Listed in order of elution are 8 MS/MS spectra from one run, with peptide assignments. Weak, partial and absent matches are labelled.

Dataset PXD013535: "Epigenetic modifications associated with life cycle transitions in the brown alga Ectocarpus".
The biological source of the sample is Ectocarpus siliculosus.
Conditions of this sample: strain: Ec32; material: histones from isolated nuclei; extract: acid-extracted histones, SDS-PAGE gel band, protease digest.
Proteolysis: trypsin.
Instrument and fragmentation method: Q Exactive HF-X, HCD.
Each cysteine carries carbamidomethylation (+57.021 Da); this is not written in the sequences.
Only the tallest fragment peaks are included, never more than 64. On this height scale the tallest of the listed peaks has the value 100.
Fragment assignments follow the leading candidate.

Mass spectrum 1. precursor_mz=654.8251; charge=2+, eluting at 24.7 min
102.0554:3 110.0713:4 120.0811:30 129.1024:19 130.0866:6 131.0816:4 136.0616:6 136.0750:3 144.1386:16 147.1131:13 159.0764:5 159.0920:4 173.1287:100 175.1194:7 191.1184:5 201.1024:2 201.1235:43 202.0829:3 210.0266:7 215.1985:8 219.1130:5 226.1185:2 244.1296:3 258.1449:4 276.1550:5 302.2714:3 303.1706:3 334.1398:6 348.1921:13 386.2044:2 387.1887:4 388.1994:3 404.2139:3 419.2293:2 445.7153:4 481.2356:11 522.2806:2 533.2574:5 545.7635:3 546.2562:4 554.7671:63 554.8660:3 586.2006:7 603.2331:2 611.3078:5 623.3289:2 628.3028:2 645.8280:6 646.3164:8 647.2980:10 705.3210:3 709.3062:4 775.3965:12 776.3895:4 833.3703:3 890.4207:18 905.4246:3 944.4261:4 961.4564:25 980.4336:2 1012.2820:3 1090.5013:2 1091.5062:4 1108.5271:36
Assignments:
- E immonium, 102.0554
- F immonium, 120.0811
- y1-H2O, 129.1024
- y1-NH3, 130.0866
- y1, 147.1131
- a2, 173.1287
- int. FA-CO, 191.1184
- b2, 201.1235
- int. FA, 219.1130
- int. DK, 244.1296
- y2-H2O, 258.1449
- y2, 276.1550
- int. FAD, 334.1398
- b3, 348.1921
- y3-H2O, 386.2044
- y3-NH3, 387.1887
- y6++, 388.1994
- y3, 404.2139
- b4, 419.2293
- y7++, 445.7153
- y8++, 481.2356
- y4, 533.2574
- y9-H2O++, 545.7635
- y9-NH3++, 546.2562
- y9++, 554.7671
- y10++, 611.3078
- p-NH3++, 646.3164
- y5, 647.2980
- y6, 775.3965
- b7, 776.3895
- y7, 890.4207
- y8-NH3, 944.4261
- y8, 961.4564
- y9-NH3, 1091.5062
- y9, 1108.5271
Rank 1: SIFADKNEQEK
Conf.: 99%
Alternative assignments: none close
Share of listed intensity explained: 80%
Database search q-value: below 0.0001

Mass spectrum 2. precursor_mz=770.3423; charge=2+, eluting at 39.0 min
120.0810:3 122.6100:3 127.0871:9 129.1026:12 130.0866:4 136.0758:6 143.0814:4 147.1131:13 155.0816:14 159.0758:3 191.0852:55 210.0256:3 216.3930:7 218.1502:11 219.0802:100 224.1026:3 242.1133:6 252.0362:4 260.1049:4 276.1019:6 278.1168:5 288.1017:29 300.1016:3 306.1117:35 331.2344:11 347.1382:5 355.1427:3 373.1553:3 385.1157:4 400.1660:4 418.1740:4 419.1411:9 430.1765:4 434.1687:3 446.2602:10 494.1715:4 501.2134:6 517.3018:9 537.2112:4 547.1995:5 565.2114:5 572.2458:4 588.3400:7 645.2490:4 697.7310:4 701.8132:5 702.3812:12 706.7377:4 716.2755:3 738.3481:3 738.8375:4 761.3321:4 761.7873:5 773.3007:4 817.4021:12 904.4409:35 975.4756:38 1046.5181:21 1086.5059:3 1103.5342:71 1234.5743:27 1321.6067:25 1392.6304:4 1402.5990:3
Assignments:
- y1-H2O, 129.1026
- y1-NH3, 130.0866
- int. AA, 143.0814
- y1, 147.1131
- b2-CH4SO, 155.0816
- int. AS, 159.0758
- a2, 191.0852
- y2, 218.1502
- b2, 219.0802
- b3-CH4SO, 242.1133
- int. MGA, 260.1049
- int. SMG, 276.1019
- a3, 278.1168
- b3-H2O, 288.1017
- b3, 306.1117
- y3, 331.2344
- int. ASMG, 347.1382
- b4-CH4SO, 373.1553
- b4-H2O, 419.1411
- b5-CH4SO, 430.1765
- y4, 446.2602
- b5, 494.1715
- b6-CH4SO, 501.2134
- y5, 517.3018
- b6-H2O, 547.1995
- b6, 565.2114
- y6, 588.3400
- y7, 702.3812
- p-CH4SO++, 738.3481
- p-H2O++, 761.3321
- y8, 817.4021
- y9, 904.4409
- y10, 975.4756
- y11, 1046.5181
- y12-NH3, 1086.5059
- y12, 1103.5342
- y13, 1234.5743
- y14, 1321.6067
- y15, 1392.6304
Rank 1: M[+15.9949]ASMGAASDNAADLAK
Conf.: 99%
Alternative assignments: none close
Share of listed intensity explained: 86%
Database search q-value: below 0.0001

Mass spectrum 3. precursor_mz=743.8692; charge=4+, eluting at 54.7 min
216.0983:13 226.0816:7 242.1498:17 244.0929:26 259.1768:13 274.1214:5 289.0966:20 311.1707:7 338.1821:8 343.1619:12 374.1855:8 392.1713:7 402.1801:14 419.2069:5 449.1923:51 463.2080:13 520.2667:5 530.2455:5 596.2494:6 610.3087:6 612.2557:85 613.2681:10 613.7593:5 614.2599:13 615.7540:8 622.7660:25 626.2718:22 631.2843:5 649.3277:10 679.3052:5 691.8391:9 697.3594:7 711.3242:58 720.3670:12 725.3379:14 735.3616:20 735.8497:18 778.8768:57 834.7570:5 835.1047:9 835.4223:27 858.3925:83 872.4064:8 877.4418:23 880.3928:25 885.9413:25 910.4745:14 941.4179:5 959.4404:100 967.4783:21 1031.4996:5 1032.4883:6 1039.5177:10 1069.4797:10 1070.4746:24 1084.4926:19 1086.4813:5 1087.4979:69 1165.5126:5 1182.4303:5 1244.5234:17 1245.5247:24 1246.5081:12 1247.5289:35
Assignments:
- a2, 216.0983
- b2-H2O, 226.0816
- b2, 244.0929
- y2, 338.1821
- b3, 343.1619
- b9++, 520.2667
- y11++, 610.3087
- y12++, 691.8391
- y13++, 735.3616
- y14++, 778.8768
- y22+++, 834.7570
- y15++, 835.4223
- b15++, 877.4418
- y16++, 885.9413
- y24+++, 910.4745
- y17++, 967.4783
- y18++, 1031.4996
- y9-NH3, 1032.4883
- b9, 1039.5177
Rank 1: NEVQGRNIQYTISSYAVQARPSGDRY
Conf.: 90%
Alternative assignments: none close
Share of listed intensity explained: 25%
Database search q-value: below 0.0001

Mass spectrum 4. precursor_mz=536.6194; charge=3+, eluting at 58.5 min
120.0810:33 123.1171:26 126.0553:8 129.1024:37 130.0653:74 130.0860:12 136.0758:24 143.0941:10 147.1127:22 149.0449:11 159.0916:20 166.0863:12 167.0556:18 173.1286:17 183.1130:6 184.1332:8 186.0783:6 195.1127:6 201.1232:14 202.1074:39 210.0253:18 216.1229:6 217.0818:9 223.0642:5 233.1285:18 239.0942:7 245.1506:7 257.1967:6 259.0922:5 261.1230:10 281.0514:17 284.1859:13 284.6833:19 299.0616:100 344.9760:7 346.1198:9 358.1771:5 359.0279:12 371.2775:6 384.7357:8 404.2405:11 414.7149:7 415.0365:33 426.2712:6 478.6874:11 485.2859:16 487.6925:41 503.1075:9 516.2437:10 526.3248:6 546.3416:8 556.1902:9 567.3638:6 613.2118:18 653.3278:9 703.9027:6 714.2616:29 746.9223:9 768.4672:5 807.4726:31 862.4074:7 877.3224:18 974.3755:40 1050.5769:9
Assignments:
- y1-H2O, 129.1024
- y1-NH3, 130.0860
- y1, 147.1127
- W immonium, 159.0916
- a2, 173.1286
- b2-H2O, 183.1130
- b2, 201.1232
- y7++, 404.2405
- y7, 807.4726
- y9, 1050.5769
Rank 1: LSEEVGWPHAELIK
Conf.: 90%
Alternative assignments: none close
Share of listed intensity explained: 17%
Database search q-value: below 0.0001

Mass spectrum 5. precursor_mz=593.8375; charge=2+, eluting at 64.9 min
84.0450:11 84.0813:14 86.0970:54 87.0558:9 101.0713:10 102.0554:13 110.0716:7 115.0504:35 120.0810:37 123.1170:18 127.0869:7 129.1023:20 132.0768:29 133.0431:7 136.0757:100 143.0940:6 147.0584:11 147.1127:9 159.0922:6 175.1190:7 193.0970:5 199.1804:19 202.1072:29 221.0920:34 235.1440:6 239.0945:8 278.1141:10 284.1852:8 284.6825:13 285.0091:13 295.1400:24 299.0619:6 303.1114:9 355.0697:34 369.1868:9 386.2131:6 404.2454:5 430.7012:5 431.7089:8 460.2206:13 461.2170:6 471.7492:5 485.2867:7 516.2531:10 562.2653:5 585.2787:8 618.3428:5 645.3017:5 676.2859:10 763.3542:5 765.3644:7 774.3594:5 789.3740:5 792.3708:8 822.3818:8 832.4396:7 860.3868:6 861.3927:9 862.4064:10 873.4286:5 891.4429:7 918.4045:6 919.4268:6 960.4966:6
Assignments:
- Q-NH3 immonium, 84.0450
- K-NH3 immonium, 84.0813
- L/I immonium, 86.0970
- Q immonium, 101.0713
- y1-H2O, 129.1023
- y1, 147.1127
- a2, 199.1804
- y4, 404.2454
- y9-H2O++, 471.7492
- y6, 618.3428
- y8, 832.4396
- y9, 960.4966
Rank 1: LLQDVVDGLSK
Conf.: 90%
Alternative assignments: none close
Share of listed intensity explained: 20%
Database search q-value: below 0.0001

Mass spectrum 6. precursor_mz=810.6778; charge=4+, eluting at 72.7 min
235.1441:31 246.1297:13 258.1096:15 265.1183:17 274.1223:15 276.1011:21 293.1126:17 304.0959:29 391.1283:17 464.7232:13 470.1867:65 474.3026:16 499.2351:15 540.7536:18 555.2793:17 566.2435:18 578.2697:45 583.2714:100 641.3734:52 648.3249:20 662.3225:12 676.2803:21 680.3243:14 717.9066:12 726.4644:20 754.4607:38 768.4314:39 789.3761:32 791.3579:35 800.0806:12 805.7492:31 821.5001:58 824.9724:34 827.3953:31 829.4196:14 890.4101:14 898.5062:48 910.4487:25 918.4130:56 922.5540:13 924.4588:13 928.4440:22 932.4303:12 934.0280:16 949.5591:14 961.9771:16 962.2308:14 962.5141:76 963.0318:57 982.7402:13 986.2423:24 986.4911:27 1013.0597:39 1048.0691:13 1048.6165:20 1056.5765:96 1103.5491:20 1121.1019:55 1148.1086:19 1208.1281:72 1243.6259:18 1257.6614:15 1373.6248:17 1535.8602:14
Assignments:
- b6, 641.3734
- a7, 726.4644
- b7, 754.4607
- y22+++, 829.4196
- b9, 922.5540
- y16++, 924.4588
- y22++, 1243.6259
Rank 1: RIGVTNIPAIEEVNM[+15.9949]FKNDGEVIHFVGPK
Conf.: 60%
Alternative assignments: none close

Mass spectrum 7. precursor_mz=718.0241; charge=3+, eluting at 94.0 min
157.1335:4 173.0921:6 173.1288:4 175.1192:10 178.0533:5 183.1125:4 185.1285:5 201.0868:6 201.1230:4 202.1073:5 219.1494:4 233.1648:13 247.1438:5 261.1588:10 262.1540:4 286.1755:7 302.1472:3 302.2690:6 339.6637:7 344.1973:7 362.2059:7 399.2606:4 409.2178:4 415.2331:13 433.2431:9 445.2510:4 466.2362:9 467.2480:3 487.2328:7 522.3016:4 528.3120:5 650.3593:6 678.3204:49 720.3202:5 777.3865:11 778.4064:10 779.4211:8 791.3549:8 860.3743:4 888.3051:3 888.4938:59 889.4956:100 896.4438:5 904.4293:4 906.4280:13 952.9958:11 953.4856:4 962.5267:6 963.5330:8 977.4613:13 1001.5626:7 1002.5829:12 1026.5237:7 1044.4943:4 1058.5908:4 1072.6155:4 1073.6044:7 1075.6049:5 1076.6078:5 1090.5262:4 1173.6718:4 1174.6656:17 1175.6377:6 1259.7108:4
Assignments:
- y1, 175.1192
- y5++, 339.6637
- y3, 466.2362
- y5, 678.3204
- b7, 720.3202
- y6, 777.3865
- b8, 791.3549
- b9, 904.4293
- y7, 906.4280
- y8, 977.4613
- b11-H2O, 1044.4943
Rank 1: YGDAEALALSALAEVPDQYR
Conf.: 90%
Alternative assignments: none close
Share of listed intensity explained: 22%
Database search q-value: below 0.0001
Another precursor seems to contribute: VTDIVHPVTILALQQIFSR [z=3] - b2 201.1230, y3 409.2178, y4 522.3016, y5 650.3593, b9 962.5267, b10 1075.6049

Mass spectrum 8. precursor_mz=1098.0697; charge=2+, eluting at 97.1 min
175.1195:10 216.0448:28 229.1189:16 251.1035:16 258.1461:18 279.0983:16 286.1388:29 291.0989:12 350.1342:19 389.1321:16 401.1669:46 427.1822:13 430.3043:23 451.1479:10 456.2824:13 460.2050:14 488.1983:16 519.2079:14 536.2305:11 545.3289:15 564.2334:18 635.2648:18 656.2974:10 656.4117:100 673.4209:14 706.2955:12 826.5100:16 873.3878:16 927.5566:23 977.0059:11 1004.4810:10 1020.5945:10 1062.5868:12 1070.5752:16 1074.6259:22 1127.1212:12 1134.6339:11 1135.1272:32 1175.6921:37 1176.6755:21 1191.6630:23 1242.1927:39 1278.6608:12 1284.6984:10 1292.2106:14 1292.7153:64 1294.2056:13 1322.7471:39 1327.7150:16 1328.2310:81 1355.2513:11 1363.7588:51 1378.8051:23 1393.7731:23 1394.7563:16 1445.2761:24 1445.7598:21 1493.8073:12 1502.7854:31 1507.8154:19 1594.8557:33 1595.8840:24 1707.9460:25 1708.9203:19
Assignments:
- y1, 175.1195
- b4, 389.1321
- a5, 460.2050
- b5, 488.1983
- y6, 656.4117
- y8, 826.5100
- b9, 873.3878
- y9, 927.5566
- y10, 1074.6259
- y11, 1175.6921
- y12, 1322.7471
- y13, 1393.7731
- y14, 1507.8154
- y15, 1594.8557
- y16, 1707.9460
Rank 1: SGDEVLSNAFTFTAVPSAILR
Conf.: 99%
Alternative assignments: none close
Share of listed intensity explained: 29%
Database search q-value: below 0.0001
Another precursor seems to contribute: DGIDYAATTIQSNYERIPFLFTVKDLVAK [z=3] - b3 286.1388, b4 401.1669, y4 430.3043, y5 545.3289, b5 564.2334, b6 635.2648, y6 673.4209